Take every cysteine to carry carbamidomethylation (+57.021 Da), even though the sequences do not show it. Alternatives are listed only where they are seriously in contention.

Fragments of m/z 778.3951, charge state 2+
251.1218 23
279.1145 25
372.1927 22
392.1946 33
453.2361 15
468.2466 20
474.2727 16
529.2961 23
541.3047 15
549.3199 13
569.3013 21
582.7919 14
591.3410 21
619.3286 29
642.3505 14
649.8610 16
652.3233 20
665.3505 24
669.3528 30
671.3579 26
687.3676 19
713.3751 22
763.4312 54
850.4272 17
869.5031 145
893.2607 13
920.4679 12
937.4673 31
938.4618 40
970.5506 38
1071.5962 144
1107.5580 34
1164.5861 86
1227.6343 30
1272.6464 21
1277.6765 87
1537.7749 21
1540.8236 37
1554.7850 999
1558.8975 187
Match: MFIGGLSWDTSK(hib)K
Confidence in the match: favoured, 75%
Other contenders: MFIGGLSWDTSKK(hib), outside chance, 15%
Source protein: Heterogeneous nuclear ribonucleoprotein D-like (Hnrnpdl, Q9Z130)
Protein positions: 31-43
Observed mass: 1554.776 Da
Interpreted peaks, assuming the first:
mz,ion
1277.6765,y11
1164.5861,y10
1107.5580,y9
392.1946,b3
937.4673,y7
619.3286,b6
279.1145,b2
251.1218,a2
850.4272,y6
582.7919,y10^2
549.3199,y4

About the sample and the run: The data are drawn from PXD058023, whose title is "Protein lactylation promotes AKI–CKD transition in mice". Organism of origin: Mus musculus. Sample details: material: kidney. The proteins were cleaved with trypsin. Analysis was carried out on timsTOF Pro. Fragment peaks have been charge-reduced to 1+ wherever their charge could be determined.